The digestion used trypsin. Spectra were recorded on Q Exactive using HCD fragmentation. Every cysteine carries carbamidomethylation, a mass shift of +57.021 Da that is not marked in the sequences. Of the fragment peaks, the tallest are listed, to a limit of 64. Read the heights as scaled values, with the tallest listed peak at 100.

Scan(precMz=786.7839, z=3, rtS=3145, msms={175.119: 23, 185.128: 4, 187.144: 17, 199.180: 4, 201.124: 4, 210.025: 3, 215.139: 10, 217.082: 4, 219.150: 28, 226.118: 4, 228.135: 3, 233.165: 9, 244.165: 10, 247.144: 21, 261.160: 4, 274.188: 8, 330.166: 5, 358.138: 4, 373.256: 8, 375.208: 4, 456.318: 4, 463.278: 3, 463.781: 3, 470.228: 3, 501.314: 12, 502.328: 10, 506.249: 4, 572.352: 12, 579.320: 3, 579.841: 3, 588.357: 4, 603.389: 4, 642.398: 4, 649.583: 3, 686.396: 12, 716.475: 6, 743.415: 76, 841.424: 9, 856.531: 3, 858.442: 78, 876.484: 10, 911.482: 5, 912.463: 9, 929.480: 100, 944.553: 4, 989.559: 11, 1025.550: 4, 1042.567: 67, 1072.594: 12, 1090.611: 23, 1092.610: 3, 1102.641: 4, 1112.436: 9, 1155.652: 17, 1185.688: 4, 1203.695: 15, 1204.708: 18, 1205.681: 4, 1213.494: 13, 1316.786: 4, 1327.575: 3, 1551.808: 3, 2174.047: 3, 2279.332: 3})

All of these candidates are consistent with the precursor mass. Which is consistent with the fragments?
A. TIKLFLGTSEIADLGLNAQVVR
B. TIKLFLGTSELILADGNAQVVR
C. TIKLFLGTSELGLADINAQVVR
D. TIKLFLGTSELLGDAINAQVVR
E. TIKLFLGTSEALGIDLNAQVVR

B - TIKLFLGTSELILADGNAQVVR. b and y ions with a match: 15 for A, 19 for B, 15 for C, 17 for D and 13 for E.

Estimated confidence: confident, 99%
Fragment matches: y1 (175.119), int. LA (185.128), a2 (187.144), b2 (215.139), int. SE (217.082), int. QV (228.135), int. LF-CO (233.165), int. LF (261.160), y2 (274.188), int. SEL (330.166), int. ADGN (358.138), y3 (373.256), b4 (456.318), y4 (501.314), y5 (572.352), b5 (603.389), y6 (686.396), b6 (716.475), y7 (743.415), y8-NH3 (841.424), b8-H2O (856.531), y8 (858.442), y9-NH3 (912.463), y9 (929.480), b9-NH3 (944.553), y10 (1042.567), b10 (1090.611), b21^2 (1092.610), y11 (1155.652), b11-H2O (1185.688), b11 (1203.695), b11+i (1204.708), b12 (1316.786)